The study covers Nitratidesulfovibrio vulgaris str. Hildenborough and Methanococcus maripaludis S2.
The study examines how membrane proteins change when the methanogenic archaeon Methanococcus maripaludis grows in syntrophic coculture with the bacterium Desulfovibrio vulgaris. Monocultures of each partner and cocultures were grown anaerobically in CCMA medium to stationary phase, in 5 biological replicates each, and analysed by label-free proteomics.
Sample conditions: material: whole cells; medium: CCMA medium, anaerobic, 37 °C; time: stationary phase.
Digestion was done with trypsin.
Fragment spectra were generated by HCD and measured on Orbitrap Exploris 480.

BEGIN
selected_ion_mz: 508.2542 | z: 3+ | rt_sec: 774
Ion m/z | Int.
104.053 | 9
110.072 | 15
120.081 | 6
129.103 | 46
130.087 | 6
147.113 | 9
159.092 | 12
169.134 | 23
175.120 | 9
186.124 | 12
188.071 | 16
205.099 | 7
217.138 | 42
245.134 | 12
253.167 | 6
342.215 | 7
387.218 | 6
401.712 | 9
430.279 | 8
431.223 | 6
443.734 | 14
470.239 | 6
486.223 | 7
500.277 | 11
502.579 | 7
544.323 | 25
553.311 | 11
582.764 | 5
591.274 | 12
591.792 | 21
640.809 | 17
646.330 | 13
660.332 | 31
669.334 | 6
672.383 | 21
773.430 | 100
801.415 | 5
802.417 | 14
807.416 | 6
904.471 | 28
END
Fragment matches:
147.113,y1 +K
807.416,y7
591.274,y10 2+ +ENM
640.809,y11 2+ +V
470.239,y12 3+ +K
342.215,b4
129.103,y1-H2O
130.087,y1-NH3
582.764,y10-NH3 2+
502.579,p-NH3 3+
104.053,imm. M
120.081,imm. F
Plausible peptides: {"GGKVENMFDRGGQK": 0.90}
Formula: C63H103N21O21S | Theoretical neutral mass: 1521.7358 Da | Precursor mass error: +3.3 ppm | Matched intensity: 22% | Bonds covered: 5 of 13 | From protein: Elongation factor G (fusA-2, Q72B39) | Residues: 630-643 | Protein's organism: Nitratidesulfovibrio vulgaris | Measured neutral mass: 1521.741 Da | Residues whose order the peaks leave open: E5-M7, F8-Q13